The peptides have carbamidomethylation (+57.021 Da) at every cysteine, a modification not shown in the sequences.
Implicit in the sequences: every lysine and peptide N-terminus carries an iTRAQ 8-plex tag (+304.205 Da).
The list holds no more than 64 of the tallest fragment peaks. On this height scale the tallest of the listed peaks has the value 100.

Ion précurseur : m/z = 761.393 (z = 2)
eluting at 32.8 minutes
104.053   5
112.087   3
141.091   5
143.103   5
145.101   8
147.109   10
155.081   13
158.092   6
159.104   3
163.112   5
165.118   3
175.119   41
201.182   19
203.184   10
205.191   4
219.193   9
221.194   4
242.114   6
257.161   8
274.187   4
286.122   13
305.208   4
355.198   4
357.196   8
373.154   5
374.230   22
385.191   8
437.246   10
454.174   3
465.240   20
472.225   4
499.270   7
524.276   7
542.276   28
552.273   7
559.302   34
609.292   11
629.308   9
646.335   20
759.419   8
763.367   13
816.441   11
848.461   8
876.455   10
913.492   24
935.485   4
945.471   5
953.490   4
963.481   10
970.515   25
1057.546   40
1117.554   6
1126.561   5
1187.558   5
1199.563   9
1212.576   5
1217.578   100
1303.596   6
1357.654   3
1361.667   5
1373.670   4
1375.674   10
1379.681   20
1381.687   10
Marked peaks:
104.053 immonium M
112.087 immonium R-NH3
155.081 int(GP)
158.092 y1-NH3
175.119 y1
242.114 int(SGP)
257.161 y2-NH3
274.187 y2
286.122 int(PGM)
355.198 int(PGLS)
373.154 int(SPGM)
385.191 int(PGMV)
437.246 a1
465.240 b1
524.276 a2
542.276 y5-NH3
552.273 b2
559.302 y5
609.292 b3
629.308 y6-NH3
646.335 y6
759.419 y7
763.367 b5
816.441 y8
848.461 a6
876.455 b6
913.492 y9
945.471 b7-H2O
953.490 y10-NH3
963.481 b7
970.515 y10
1057.546 y11
1117.554 b9
Best hit: CSGPGLSPGMVR
Estimated confidence: 99%
Modified residues: only the fixed ones
Calculated monoisotopic mass: 1520.7746 Da
Bonds covered: 10 of 11
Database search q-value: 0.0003

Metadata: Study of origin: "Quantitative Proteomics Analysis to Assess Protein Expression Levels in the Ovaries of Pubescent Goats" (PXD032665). Derived from Capra hircus. Conditions of this sample: strain: Anhui white goat; material: ovary; itraq mix: prepubertal and pubertal ovaries. Proteolysis: trypsin. Acquired on Q Exactive HF.